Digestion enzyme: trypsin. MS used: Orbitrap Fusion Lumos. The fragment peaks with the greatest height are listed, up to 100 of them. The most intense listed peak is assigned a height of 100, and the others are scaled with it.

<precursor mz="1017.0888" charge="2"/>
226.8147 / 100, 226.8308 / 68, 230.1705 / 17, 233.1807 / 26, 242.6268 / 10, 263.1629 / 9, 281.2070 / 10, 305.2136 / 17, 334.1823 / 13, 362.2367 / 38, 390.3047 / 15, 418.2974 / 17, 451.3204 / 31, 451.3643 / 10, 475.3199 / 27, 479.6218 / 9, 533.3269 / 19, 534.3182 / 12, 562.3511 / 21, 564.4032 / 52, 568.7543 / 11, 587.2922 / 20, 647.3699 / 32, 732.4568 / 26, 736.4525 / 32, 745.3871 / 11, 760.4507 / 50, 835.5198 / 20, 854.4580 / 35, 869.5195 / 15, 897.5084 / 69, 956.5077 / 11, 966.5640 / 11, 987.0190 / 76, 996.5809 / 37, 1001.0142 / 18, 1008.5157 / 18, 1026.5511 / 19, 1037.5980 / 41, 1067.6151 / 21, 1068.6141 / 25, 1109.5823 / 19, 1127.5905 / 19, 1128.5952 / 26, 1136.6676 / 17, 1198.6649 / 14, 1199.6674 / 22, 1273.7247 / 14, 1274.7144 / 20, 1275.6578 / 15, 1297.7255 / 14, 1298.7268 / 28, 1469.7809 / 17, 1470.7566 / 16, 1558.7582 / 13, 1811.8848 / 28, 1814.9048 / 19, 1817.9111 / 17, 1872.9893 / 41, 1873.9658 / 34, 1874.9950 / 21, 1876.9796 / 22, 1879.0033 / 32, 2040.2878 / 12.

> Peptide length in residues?
13 residues in total.

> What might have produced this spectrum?
1) [+304.2071]-LDNLHVAMVGDLK[+304.2071] 0.99

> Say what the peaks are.
897.5084 [b5] | 564.4032 [y2] | 760.4507 [b4] | 1037.5980 [y7] | 996.5809 [b6] | 736.4525 [y4] | 647.3699 [b3] | 451.3204 [y1] | 732.4568 [a4] | 1068.6141 [b7 13C] | 1067.6151 [b7] | 835.5198 [y5] | 533.3269 [b2] | 305.2136 [tag ion] | 1469.7809 [b11] | 1136.6676 [y8] | 418.2974 [b1] | 390.3047 [a1] | 869.5195 [a5] | 1198.6649 [b8] | 1297.7255 [b9] | 1273.7247 [y9] | 534.3182 [b7++] | 966.5640 [y6]

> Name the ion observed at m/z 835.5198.
Ion y5 is the peak at m/z 835.5198: the last 5 residues (VGDLK), charge 1+.

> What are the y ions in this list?
y1, y2, y4, y5, y6, y7, y8 and y9.